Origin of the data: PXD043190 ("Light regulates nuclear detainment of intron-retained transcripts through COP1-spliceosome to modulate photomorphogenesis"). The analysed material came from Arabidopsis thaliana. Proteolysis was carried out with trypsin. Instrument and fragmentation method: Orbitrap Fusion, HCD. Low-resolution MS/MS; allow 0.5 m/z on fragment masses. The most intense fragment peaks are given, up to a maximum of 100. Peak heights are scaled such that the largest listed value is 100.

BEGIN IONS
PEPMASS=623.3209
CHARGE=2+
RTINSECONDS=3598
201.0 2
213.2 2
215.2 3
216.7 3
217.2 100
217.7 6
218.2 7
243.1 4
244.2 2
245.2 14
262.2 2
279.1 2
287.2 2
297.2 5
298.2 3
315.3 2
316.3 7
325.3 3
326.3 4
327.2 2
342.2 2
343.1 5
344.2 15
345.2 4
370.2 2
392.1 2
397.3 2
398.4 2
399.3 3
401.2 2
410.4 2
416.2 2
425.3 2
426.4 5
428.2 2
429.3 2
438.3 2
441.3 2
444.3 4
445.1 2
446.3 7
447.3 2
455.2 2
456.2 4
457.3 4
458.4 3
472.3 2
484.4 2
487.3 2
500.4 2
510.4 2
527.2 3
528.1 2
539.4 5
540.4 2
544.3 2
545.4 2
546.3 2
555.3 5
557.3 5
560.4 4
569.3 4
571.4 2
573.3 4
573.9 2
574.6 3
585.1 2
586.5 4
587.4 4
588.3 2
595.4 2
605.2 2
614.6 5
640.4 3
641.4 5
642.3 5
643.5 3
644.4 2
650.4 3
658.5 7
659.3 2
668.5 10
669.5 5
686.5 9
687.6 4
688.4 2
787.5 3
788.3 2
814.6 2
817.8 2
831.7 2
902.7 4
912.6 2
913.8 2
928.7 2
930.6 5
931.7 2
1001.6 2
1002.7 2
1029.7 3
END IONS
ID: LETEGGVPFVPT, 0.99
Mods: none
Elemental formula: C57H88N12O19
Share of listed intensity explained: 38%
Bonds covered: 3 of 11
Measured neutral mass: 1244.627 Da
Termini: one end was not made by the enzyme
Annotated peaks: a2 = 215.2, y2 = 217.2, b3-18 = 326.3, b3 = 344.2, y5 = 560.4, b6-18 = 569.3, y6-18 = 641.4, b7-18 = 668.5, b7-18 isotope = 669.5, b7 = 686.5, b7 isotope = 687.6, b9-18 = 912.6